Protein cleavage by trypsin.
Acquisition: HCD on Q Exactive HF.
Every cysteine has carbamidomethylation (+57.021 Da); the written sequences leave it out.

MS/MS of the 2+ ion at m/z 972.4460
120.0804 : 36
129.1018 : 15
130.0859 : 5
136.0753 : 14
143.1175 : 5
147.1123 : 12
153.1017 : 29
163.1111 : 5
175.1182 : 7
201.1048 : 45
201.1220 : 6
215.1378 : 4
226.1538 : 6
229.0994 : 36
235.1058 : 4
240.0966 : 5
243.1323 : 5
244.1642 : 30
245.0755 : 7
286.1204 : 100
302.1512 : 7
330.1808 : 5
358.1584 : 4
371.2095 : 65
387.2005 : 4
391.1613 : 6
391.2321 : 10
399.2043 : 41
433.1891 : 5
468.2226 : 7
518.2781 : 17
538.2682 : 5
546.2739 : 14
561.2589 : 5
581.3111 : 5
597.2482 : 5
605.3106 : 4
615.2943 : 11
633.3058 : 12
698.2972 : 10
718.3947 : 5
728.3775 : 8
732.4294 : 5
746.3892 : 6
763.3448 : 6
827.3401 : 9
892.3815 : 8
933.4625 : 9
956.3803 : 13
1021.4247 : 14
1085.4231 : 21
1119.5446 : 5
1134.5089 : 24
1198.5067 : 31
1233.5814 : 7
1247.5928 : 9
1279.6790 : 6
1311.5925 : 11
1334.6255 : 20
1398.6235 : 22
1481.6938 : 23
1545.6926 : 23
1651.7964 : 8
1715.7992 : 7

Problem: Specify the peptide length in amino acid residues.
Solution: Peptide length = 16 residues.

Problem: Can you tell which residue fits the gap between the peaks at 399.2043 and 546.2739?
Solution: The spacing comes out at 147.0696. That corresponds to phenylalanine (F), residue mass 147.0684.

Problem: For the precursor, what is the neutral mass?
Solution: In daltons, 1942.877, from (m/z − 1.00728) × 2.

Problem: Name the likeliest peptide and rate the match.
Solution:
  PMGIFSILEEECM(ox)FPK [near certain, 99%]

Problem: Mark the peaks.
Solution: 147.1123 (y1); 244.1642 (y2); 391.2321 (y3); 538.2682 (y4); 698.2972 (y5); 827.3401 (y6); 956.3803 (y7); 1085.4231 (y8); 1198.5067 (y9); 1311.5925 (y10); 1398.6235 (y11); 1545.6926 (y12); 1715.7992 (y14); 229.0994 (b2); 286.1204 (b3); 399.2043 (b4); 546.2739 (b5); 633.3058 (b6); 746.3892 (b7); 129.1018 (y1-18); 130.0859 (y1-17); 226.1538 (y2-18); 763.3448 (y6-64); 892.3815 (y7-64); 1021.4247 (y8-64); 1134.5089 (y9-64); 1247.5928 (y10-64); 1334.6255 (y11-64); 1481.6938 (y12-64); 1651.7964 (y14-64); 615.2943 (b6-18); 728.3775 (b7-18); 201.1048 (a2); 371.2095 (a4); 518.2781 (a5); 605.3106 (a6); 718.3947 (a7); 201.1220 (internal SI); 215.1378 (internal LE-28); 235.1058 (internal FS); 243.1323 (internal LE); 302.1512 (internal MGI); 120.0804 (Imm-F)

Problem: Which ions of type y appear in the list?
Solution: y1, y2, y3, y4, y5, y6, y7, y8, y9, y10, y11, y12 and y14.

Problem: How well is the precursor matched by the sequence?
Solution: The expected m/z is 972.4512, making the error -5.4 ppm.

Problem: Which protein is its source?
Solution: Myosin-2 (Myh2, G3UW82), residues 530 to 545 (shared; other genes: 4).

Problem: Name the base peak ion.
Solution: m/z 286.1204 is b3: the first 3 residues (PMG), charge 1+.